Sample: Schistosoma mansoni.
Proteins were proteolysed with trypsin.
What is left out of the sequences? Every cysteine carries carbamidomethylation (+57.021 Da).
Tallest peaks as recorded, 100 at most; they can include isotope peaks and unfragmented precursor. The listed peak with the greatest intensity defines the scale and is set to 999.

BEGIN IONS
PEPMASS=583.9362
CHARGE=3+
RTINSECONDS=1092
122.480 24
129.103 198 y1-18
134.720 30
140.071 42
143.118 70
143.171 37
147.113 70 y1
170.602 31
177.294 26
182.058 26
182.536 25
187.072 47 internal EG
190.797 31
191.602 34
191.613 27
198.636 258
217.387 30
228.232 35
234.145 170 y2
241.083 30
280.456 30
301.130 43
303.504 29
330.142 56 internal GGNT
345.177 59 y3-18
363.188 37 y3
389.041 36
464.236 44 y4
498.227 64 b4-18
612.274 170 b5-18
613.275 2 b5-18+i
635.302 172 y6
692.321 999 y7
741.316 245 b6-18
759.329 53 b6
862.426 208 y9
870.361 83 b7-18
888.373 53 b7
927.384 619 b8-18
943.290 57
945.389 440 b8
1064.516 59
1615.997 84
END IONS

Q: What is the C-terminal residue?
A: Lysine (K).

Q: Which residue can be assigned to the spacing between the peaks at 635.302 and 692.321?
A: Delta = 57.019; match: glycine (G) (residue mass 57.021).

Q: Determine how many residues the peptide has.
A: 16 amino acid residues.

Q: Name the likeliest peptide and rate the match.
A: ETERNEEGLGGNTESK, 99%

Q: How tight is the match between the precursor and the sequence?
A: The m/z should be 583.9344 in theory, so the error is +3.1 ppm.